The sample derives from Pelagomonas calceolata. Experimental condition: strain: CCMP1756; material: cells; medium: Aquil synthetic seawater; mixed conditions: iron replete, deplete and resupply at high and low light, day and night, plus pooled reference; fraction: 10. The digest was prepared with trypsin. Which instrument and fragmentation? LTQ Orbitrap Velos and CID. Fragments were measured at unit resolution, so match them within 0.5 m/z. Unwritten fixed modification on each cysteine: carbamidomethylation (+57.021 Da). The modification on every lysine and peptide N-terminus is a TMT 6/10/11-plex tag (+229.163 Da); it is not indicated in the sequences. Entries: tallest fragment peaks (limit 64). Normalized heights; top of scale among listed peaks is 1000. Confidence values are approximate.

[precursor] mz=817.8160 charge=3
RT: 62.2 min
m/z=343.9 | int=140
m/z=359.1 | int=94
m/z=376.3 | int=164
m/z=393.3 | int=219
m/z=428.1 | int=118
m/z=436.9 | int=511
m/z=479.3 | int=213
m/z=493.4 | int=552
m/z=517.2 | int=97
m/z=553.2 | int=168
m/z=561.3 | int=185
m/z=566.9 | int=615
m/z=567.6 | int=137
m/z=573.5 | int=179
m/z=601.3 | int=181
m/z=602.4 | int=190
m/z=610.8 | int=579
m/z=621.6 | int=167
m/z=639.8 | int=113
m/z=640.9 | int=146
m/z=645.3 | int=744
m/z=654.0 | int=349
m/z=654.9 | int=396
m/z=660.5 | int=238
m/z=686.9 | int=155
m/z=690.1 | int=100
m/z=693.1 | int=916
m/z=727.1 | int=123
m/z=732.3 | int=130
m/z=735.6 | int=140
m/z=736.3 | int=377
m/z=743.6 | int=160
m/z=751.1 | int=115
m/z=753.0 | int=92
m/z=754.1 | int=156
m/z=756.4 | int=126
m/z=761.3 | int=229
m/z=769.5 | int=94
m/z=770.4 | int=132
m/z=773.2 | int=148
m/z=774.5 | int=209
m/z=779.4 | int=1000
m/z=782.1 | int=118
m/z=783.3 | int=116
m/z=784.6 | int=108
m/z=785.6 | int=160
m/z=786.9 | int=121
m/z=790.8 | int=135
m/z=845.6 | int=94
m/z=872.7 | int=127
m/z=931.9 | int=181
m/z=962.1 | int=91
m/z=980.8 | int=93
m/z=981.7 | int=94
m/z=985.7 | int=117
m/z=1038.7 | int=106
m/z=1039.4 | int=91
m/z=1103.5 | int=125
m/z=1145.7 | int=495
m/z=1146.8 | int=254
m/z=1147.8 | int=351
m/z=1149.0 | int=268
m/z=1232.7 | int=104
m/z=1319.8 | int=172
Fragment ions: b2(2+) (343.9), y3 (376.3), b3(2+) (393.3), b4(2+) (436.9), b5(2+) (493.4), b6(2+) (566.9), y8(2+) (573.5), b7(2+) (610.8), b11(3+) (621.6), b8(2+) (654.0), y10(2+) (660.5), b13(3+) (693.1), b10(2+) (753.0), b3 (785.6), y12(2+) (790.8), b4 (872.7), b11(2+) (931.9), b5 (985.7), b13(2+) (1038.7), b14(2+) (1103.5), y8 (1145.7), y8 M+1 (1146.8), y9 (1232.7), y10 (1319.8)
Interpretation: KVVSIFSSPTKVDEEV
Estimated confidence: almost certain, 99%
PTMs: only the fixed ones
Molecular formula: C103[13C]12H190N21[15N]3O33
Calculated monoisotopic mass: 2450.4241 Da
Precursor mass error: +0.9 ppm
Explained intensity: 46%
Bond coverage: 11 of 15
From protein: PDZ domain-containing protein (PCAL00307_LOCUS11866, A0A7S4E885)
Protein positions: 340-355
Taxon: Pelagomonas calceolata
Order not shown by the fragments: K1-V2, P9-T10, V12-D13, E15-V16